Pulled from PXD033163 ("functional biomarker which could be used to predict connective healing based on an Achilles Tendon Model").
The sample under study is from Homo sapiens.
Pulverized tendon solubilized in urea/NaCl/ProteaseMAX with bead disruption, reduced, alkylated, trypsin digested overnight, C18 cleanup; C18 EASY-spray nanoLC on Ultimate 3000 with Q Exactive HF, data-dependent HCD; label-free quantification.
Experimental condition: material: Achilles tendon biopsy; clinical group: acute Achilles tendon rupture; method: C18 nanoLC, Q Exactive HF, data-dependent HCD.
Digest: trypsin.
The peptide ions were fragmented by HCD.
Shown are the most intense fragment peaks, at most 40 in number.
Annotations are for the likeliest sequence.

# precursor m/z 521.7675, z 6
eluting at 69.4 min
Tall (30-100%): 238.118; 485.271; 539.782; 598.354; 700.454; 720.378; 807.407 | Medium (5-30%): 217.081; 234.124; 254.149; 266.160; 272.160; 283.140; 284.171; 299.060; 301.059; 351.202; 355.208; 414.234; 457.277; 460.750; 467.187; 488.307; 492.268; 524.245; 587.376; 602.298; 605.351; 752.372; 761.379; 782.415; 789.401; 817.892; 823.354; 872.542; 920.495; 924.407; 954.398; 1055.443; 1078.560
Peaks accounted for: 284.171 y2 +HK | 355.208 y3 +A | 492.268 y4 +H | 605.351 y5 +L | 720.378 y6 +D | 807.407 y7 +S | 920.495 y8 +L | 460.750 y8++ | 1078.560 y10 +SA | 539.782 y10++ | 414.234 b4 | 485.271 b5 +A | 598.354 b6 +L | 761.379 b15++ | 266.160 y2-H2O | 789.401 y7-H2O | 752.372 b15-H2O++ | 817.892 b16-H2O++ | 457.277 a5 | 217.081 TN[+0.9840] internal | 254.149 ALS-H2O internal | 272.160 ALS internal | 283.140 PNA internal | 467.187 HVDD internal
Best candidate: KVADALTN[+0.9840]AVAHVDDMPNALSALSDLHAHK
Conf.: 0.70
Other contenders: KVADALTNAVAHVDDMPN[+0.9840]ALSALSDLHAHK (prob. 0.05); other (prob. 0.25)
The peaks do not settle the modification site.
Observed mass: 3124.561 Da